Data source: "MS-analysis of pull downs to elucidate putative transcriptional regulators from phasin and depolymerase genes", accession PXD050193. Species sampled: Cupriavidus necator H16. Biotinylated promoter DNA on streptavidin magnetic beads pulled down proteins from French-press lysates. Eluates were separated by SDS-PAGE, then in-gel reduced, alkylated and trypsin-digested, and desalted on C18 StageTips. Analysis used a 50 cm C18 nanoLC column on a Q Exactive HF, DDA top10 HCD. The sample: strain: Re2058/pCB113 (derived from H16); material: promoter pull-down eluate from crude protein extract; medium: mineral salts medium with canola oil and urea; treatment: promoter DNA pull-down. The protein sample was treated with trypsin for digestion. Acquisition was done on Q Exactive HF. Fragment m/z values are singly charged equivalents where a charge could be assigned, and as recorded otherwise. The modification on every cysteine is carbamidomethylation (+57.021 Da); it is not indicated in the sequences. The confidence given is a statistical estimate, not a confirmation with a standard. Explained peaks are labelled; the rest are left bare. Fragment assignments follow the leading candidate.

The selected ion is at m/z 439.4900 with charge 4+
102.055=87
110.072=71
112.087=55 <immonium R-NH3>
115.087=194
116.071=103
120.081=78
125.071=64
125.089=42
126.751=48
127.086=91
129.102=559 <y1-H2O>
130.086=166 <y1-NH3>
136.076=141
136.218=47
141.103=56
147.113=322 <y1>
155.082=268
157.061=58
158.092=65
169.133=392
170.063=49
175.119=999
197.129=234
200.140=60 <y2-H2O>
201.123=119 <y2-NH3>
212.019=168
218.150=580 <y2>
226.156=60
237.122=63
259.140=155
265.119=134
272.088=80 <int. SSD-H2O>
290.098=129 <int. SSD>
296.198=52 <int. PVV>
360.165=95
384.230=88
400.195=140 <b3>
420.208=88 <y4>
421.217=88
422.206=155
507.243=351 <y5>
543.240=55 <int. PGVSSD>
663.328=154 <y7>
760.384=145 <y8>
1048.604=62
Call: RQDKAPVVTPGVSSDAK
Confidence: probable, 90%
Also possible: none
Chemical formula: C74H127N23O26; Precursor mass error: -0.8 ppm; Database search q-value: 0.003; Protein match: Uncharacterized protein (H16_A1984, Q0KA86); Position in protein: 42-58; Protein's organism: Cupriavidus necator; Measured neutral mass: 1753.931 Da; Residues whose order the peaks leave open: R1-D3, K4-T9, G11-V12, S14-D15